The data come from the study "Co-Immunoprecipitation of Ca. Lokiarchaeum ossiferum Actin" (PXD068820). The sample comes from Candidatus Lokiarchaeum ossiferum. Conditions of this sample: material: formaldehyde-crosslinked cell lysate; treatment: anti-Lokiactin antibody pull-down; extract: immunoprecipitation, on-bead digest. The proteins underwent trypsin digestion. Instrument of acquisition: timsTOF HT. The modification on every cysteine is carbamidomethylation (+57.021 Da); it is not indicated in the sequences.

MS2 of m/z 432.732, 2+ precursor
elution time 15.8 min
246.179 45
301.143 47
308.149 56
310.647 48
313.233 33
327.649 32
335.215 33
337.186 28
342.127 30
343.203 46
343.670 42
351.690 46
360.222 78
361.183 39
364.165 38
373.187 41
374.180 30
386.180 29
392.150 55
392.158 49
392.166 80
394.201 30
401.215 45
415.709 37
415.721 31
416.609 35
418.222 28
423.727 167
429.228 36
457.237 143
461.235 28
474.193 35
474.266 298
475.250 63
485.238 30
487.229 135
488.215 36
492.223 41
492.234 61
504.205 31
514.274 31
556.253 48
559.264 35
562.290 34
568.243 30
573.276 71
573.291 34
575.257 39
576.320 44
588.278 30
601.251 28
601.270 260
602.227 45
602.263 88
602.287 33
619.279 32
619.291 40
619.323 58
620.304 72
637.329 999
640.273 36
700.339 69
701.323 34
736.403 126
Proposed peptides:
- QVYNNVK - 99%
PTMs: none | Elemental formula: C38H61N11O12 | Theoretical neutral mass: 863.4501 Da | Share of listed intensity explained: 60% | Bond coverage: 5 of 6 | Protein's organism: Candidatus Lokiarchaeum | Precursor neutral mass: 863.449 Da
Identified fragments:
246.179	y2
343.203	y3-NH3
360.222	y3
373.187	b3-H2O
392.158	internal YNN
423.727	precursor-H2O++
457.237	y4-NH3
474.266	y4
487.229	b4-H2O
488.215	b4-NH3
601.270	b5-H2O
602.263	b5-NH3
619.279	b5
620.304	y5-NH3
637.329	y5
700.339	b6-H2O
701.323	b6-NH3
736.403	y6